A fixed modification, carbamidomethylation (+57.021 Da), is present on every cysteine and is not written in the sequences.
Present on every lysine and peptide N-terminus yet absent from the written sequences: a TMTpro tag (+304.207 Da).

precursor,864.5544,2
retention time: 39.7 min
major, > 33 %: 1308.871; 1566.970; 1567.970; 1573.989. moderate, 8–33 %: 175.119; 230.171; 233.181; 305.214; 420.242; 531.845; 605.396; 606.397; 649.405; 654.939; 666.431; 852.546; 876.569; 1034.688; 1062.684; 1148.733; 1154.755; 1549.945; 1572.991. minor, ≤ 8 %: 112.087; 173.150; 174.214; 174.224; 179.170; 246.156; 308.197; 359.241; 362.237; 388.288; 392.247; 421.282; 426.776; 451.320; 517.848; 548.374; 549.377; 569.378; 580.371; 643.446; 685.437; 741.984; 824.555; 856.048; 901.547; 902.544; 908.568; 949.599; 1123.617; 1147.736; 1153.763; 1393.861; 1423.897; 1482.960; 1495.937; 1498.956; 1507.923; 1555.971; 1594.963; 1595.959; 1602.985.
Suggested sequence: DKPLPPLLAR
Probability: 0.99
Mass error: -0.7 ppm; Matched intensity: 38%; Bond coverage: 8 of 9; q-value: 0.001; Observed mass: 1727.094 Da; Residues whose order the peaks leave open: P6-L7
Annotated peaks:
imm R-NH3	112.087
y1+	175.119
y2+	246.156
intact tag	305.214
int(PLP)	308.197
y3+	359.241
a1+	392.247
b1+	420.242
int(LPPL)	421.282
y5+	569.378
b5++	580.371
int(KPL)	643.446
y6-NH3+	649.405
y9++	654.939
y6+	666.431
b7++	685.437
b8++	741.984
a2+	824.555
b2+	852.546
precursor-NH3++	856.048
y8+	876.569
b3+	949.599
a4+	1034.688
b4+	1062.684
y9+	1308.871
b8+	1482.960

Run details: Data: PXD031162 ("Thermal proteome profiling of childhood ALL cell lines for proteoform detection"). The sample comes from Homo sapiens. The proteins were cleaved with trypsin. The instrument was Q Exactive HF, and the fragmentation method was HCD.